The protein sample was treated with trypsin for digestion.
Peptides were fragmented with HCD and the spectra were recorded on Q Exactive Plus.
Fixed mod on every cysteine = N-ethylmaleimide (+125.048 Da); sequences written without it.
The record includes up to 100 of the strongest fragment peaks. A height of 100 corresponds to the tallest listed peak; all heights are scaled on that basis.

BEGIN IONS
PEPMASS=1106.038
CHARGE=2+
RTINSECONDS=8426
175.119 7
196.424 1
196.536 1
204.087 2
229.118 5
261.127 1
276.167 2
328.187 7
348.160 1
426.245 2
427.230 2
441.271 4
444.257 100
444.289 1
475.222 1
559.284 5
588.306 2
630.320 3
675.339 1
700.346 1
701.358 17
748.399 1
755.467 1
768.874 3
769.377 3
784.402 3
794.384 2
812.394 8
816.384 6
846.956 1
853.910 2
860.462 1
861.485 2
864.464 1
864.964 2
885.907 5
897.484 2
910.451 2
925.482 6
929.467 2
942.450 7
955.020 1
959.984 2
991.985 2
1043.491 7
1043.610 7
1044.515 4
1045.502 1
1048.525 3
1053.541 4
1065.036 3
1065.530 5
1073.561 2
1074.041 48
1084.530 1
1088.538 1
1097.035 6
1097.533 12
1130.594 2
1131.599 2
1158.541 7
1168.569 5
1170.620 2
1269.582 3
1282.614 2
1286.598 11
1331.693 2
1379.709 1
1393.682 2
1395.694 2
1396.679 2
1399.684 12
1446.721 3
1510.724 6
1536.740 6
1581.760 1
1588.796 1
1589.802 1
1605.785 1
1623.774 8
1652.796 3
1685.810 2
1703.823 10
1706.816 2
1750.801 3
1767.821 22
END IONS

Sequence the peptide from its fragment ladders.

From precursor m/z 1106.038 and charge 2+, the neutral mass comes to 2210.061 Da.

y series read C-terminus first; origin at water plus a proton (19.018):
y1 175.119: +156.101 = R
y2 276.167: +101.048 = T
y4 444.257: +168.090 = a gap that could be A + P
y5 559.284: +115.027 = D
y6 630.320: +71.036 = A
y7 701.358: +71.038 = A
y8 816.384: +115.026 = D
y9 929.467: +113.083 = L/I
y11 1158.541: +229.074 = a gap that could be D + N
y12 1286.598: +128.057 = Q
y13 1399.684: +113.086 = L/I
y14 1536.740: +137.056 = H
y15 1623.774: +87.034 = S
Step from the final y ion to the whole peptide (MH+): 587.29 = a stretch that the mass alone does not identify

b series, N-terminal residue first, counted from a proton (1.007):
b2 229.118: +228.111 = a gap that could be D + L/I, or E + V, or M + P
b3 328.187: +99.069 = V
b4 441.271: +113.084 = L/I
b5 588.306: +147.035 = M(+15.99)
b6 675.339: +87.033 = S
b7 812.394: +137.055 = H
b8 925.482: +113.088 = L/I
b9 1053.541: +128.059 = Q
b10 1168.569: +115.028 = D
b11 1282.614: +114.045 = N
b12 1395.694: +113.080 = L/I
b13 1510.724: +115.030 = D
b14 1581.760: +71.036 = A
b15 1652.796: +71.036 = A
b16 1767.821: +115.025 = D

So far the sequence reads (228.111 Da)VLM[Oxidation]SHLQDNLDAAD(168.090 Da)TR, with masses in place of the unread parts. Each L may be isoleucine.

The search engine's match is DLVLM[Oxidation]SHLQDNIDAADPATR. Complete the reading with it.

228.111 Da is DL, whose residues add up to 228.111.
168.090 Da is PA, whose residues add up to 168.090.
Its calculated mass is 2210.064 Da, and the precursor gives 2210.061.

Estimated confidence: 0.99
Assignments: 175.12 y1 | 229.12 b2 | 261.13 int(LM[Oxidation]) | 276.17 y2 | 328.19 b3 | 348.16 int(LM[Oxidation]S) | 426.25 y4-H2O | 427.23 y4-NH3 | 441.27 b4 | 444.26 y4 | 559.28 y5 | 588.31 b5 | 630.32 y6 | 675.34 b6 | 700.35 y13(2+) | 701.36 y7 | 748.40 b7-CH4SO | 768.87 y14(2+) | 769.38 y14(2+)+i | 784.40 a7 | 794.38 b7-H2O | 812.39 b7 | 816.38 y8 | 853.91 y16-CH4SO(2+) | 861.49 b8-CH4SO | 885.91 y16(2+) | 897.48 a8 | 910.45 y17-CH4SO(2+) | 925.48 b8 | 929.47 y9 | 942.45 y17(2+) | 959.98 y18-CH4SO(2+) | 991.99 y18(2+) | 1048.53 y19(2+) | 1053.54 b9 | 1074.04 precursor-CH4SO(2+) | 1097.04 precursor-H2O(2+) | 1097.53 precursor-NH3(2+) | 1158.54 y11 | 1168.57 b10 | 1269.58 y12-NH3 | 1282.61 b11 | 1286.60 y12 | 1331.69 b12-CH4SO | 1395.69 b12 | 1399.68 y13 | 1446.72 b13-CH4SO | 1510.72 b13 | 1536.74 y14 | 1581.76 b14 | 1588.80 b15-CH4SO | 1589.80 b15-CH4SO+i | 1623.77 y15 | 1652.80 b15 | 1703.82 b16-CH4SO | 1706.82 y16-CH4SO | 1750.80 b16-NH3 | 1767.82 b16